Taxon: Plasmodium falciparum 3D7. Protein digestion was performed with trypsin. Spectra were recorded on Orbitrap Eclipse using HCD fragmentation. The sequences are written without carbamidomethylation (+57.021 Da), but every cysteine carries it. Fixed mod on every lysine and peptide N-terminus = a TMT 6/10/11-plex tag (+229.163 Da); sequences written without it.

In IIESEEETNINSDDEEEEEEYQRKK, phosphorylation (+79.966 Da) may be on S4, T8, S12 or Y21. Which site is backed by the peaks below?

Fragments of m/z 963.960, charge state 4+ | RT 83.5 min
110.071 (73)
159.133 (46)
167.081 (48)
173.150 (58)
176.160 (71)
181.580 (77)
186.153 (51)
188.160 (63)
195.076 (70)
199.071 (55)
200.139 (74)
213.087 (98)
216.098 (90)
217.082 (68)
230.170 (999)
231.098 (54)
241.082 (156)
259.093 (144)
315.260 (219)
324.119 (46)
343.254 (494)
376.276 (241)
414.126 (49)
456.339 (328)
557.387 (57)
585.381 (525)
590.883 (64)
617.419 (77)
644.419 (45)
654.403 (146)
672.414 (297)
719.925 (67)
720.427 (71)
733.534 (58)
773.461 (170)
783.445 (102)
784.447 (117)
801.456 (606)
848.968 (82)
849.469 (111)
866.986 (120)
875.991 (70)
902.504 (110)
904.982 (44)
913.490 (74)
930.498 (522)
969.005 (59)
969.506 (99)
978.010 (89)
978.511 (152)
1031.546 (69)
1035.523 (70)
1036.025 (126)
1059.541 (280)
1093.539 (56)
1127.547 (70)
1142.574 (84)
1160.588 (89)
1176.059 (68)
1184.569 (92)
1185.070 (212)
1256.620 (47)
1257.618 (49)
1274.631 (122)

Position of the modification: S12. Written out: IIESEEETNINS[Phospho]DDEEEEEEYQRKK. The observation of b8 at 1160.588 and b9 at 1274.631 is consistent with S12 and inconsistent with T8. The modification must be on S12, not on S4, to fit b4 at 672.414, b5 at 801.456 and b6 at 930.498. ion(s): y8^2 at 784.447, y9^2 at 848.968 and y11^2 at 978.010 | fits: S12 | does not fit: Y21.

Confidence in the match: secure
Fragment matches: internal ES-18 199.071, internal ET-18 213.087, internal TN 216.098, internal ES 217.082, tag ion 230.170, internal ET 231.098, internal EE-18 241.082, internal EE 259.093, a1 315.260, b1 343.254, y1 376.276, b2 456.339, a3 557.387, b3 585.381, y5^2 590.883, a4 644.419, b4-18 654.403, b4 672.414, y7^2 719.925, y7^2 iso1 720.427, y2 733.534, a5 773.461, b5-18 783.445, y8^2 784.447, b5 801.456, y9^2 848.968, y9^2 iso1 849.469, a6 902.504, y10-17^2 904.982, y10^2 913.490, b6 930.498, y11-18^2 969.005, y11-17^2 969.506, y11^2 978.010, y11^2 iso1 978.511, a7 1031.546, y12^2 1035.523, y12^2 iso1 1036.025, b7 1059.541, y14-98^2 1127.547, b8-18 1142.574, b8 1160.588, y15-98^2 1184.569, y15-98^2 iso1 1185.070, b9-18 1256.620, b9-18 iso1 1257.618, b9 1274.631